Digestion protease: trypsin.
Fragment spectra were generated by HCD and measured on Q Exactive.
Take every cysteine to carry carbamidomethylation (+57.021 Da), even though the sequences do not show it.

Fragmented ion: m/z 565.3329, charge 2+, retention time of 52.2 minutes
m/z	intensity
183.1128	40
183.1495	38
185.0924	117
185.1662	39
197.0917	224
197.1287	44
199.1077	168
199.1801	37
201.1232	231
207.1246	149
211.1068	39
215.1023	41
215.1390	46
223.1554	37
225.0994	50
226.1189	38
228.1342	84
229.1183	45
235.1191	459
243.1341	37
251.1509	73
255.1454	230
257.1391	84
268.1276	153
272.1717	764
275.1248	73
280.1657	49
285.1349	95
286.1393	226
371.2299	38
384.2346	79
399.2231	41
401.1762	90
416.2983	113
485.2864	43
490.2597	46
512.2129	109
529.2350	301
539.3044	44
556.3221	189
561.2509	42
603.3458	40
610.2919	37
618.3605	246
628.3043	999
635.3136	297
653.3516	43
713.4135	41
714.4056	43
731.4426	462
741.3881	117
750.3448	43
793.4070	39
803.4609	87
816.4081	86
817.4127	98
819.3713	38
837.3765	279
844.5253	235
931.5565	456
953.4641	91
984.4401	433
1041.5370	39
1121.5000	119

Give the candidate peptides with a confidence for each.
TPSIISDRLK - 0.99

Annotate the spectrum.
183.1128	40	unassigned
183.1495	38	unassigned
185.0924	117	unassigned
185.1662	39	unassigned
197.0917	224	unassigned
197.1287	44	unassigned
199.1077	168	b2
199.1801	37	unassigned
201.1232	231	unassigned
207.1246	149	unassigned
211.1068	39	unassigned
215.1023	41	unassigned
215.1390	46	unassigned
223.1554	37	unassigned
225.0994	50	unassigned
226.1189	38	unassigned
228.1342	84	unassigned
229.1183	45	unassigned
235.1191	459	unassigned
243.1341	37	unassigned
251.1509	73	unassigned
255.1454	230	unassigned
257.1391	84	unassigned
268.1276	153	b3-H2O
272.1717	764	unassigned
275.1248	73	unassigned
280.1657	49	unassigned
285.1349	95	unassigned
286.1393	226	b3
371.2299	38	a4
384.2346	79	unassigned
399.2231	41	b4
401.1762	90	unassigned
416.2983	113	y3
485.2864	43	unassigned
490.2597	46	unassigned
512.2129	109	unassigned
529.2350	301	unassigned
539.3044	44	unassigned
556.3221	189	precursor-H2O++
561.2509	42	unassigned
603.3458	40	unassigned
610.2919	37	unassigned
618.3605	246	y5
628.3043	999	unassigned
635.3136	297	unassigned
653.3516	43	unassigned
713.4135	41	unassigned
714.4056	43	unassigned
731.4426	462	y6
741.3881	117	unassigned
750.3448	43	unassigned
793.4070	39	unassigned
803.4609	87	unassigned
816.4081	86	unassigned
817.4127	98	unassigned
819.3713	38	unassigned
837.3765	279	unassigned
844.5253	235	y7
931.5565	456	y8
953.4641	91	unassigned
984.4401	433	unassigned
1041.5370	39	unassigned
1121.5000	119	unassigned

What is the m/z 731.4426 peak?
The identity of the m/z 731.4426 peak is y6: the last 6 residues (ISDRLK), charge 1+.

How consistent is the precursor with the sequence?
+0.9 ppm, based on a calculated m/z of 565.3324.

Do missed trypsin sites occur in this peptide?
Number missed: 1, directly after R8.

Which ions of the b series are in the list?
b2, b3 and b4.